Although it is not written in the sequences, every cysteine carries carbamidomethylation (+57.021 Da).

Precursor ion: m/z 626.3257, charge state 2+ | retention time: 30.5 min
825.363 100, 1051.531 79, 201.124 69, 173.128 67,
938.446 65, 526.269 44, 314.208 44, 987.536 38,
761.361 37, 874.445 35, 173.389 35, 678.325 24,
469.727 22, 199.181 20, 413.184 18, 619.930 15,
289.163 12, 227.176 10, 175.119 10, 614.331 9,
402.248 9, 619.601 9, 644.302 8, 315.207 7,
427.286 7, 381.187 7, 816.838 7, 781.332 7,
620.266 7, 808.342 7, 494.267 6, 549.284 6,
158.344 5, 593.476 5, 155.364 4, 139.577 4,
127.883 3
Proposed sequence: TVLIM[+15.9949]EM[+15.9949]INR [0.99]
Mods: oxidation on M5 and oxidation on M7; Elemental formula: C52H94N14O17S2; Error: +0.5 ppm; Explained intensity: 86%; Backbone bonds with an ion: 8 of 9; Precursor neutral mass: 1250.637 Da; Stretches of unproven order: T1-V2
Peaks accounted for:
175.119	y1
289.163	y2
402.248	y3
549.284	y4
678.325	y5
825.363	y6
413.184	y6++
938.446	y7
469.727	y7++
1051.531	y8
526.269	y8++
201.124	b2
314.208	b3
614.331	y5-CH4SO
761.361	y6-CH4SO
808.342	y6-NH3
381.187	y6-CH4SO++
874.445	y7-CH4SO
987.536	y8-CH4SO
494.267	y8-CH4SO++
173.128	a2
199.181	int LI-CO
227.176	int LI

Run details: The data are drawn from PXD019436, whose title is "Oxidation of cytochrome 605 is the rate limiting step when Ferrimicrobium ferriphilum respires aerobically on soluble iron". The sample was obtained from Ferrimicrobium acidiphilum DSM 19497. The sample: run type: fraction series; strain: DSM 19497; material: cells; fraction: basic reverse phase fraction 02. Protease: trypsin. How were the spectra acquired? On Orbitrap Fusion, using HCD.